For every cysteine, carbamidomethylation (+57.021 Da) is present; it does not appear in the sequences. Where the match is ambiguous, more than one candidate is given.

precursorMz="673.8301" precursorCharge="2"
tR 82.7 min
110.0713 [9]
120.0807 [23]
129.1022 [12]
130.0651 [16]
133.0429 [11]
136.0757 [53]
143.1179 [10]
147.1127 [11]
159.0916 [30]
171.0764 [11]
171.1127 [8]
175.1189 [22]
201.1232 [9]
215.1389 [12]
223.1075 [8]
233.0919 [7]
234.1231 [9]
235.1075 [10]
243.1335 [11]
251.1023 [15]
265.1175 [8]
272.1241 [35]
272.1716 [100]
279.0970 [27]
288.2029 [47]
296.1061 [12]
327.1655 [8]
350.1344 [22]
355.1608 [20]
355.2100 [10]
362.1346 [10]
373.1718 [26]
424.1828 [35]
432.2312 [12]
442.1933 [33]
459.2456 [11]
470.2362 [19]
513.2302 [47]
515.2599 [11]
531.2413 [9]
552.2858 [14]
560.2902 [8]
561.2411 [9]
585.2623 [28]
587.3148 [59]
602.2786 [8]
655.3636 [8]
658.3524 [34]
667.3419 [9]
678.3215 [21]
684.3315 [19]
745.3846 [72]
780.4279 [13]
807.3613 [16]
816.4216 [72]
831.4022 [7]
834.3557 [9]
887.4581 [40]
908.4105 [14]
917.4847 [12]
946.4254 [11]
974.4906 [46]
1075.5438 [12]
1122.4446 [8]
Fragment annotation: 175.1189 (y1) | 288.2029 (y2) | 587.3148 (y5) | 658.3524 (y6) | 745.3846 (y7) | 816.4216 (y8) | 887.4581 (y9) | 974.4906 (y10) | 1075.5438 (y11) | 272.1241 (b2) | 373.1718 (b3) | 531.2413 (b5) | 602.2786 (b6) | 355.1608 (b3-H2O) | 442.1933 (b4-H2O) | 513.2302 (b5-H2O) | 215.1389 (internal-LT) | 327.1655 (internal-ASAP)
Rank 1: (carb)-DLTSAASAPSDLR
Certainty: medium
Measured neutral mass: 1345.646 Da

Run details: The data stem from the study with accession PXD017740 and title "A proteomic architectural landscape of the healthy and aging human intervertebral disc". Sample source (organism): Homo sapiens. The sample: material: intervertebral disc; extract: 4M guanidine hydrochloride extract, tryptic peptides; fraction: high pH reversed-phase fraction 2. Proteins were proteolysed with trypsin. Instrument and fragmentation method: Orbitrap Fusion Lumos, HCD.